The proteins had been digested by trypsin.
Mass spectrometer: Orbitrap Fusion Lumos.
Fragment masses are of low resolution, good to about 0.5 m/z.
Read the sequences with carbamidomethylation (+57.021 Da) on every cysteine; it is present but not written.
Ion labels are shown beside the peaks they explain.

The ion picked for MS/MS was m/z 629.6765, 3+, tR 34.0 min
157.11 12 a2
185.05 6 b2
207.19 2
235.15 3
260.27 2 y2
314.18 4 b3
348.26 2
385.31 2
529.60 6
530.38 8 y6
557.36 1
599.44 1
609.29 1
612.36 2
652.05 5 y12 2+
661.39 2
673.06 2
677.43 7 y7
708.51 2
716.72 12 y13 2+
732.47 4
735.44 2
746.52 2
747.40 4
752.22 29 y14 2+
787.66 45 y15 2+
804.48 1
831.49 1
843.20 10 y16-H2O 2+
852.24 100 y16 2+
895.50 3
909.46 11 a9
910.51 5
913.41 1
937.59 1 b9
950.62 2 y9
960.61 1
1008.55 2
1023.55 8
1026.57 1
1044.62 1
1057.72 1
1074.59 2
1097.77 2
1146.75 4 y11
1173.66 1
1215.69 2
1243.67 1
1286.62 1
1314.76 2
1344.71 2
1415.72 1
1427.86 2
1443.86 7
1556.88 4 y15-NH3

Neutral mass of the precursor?
Using (m/z − 1.00728) × 3, the mass is 1886.008 Da.

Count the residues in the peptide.
It has 18 residues.

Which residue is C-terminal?
Lysine [K].

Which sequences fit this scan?
1. AIEAAERPVCLFGGGVIK (99%)

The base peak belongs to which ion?
m/z 852.24, ion y16 2+, the last 16 residues (EAAERPVCLFGGGVIK), charge 2+.

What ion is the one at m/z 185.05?
The ion at m/z 185.05 is b2, corresponding to the first 2 residues (AI), charge 1+.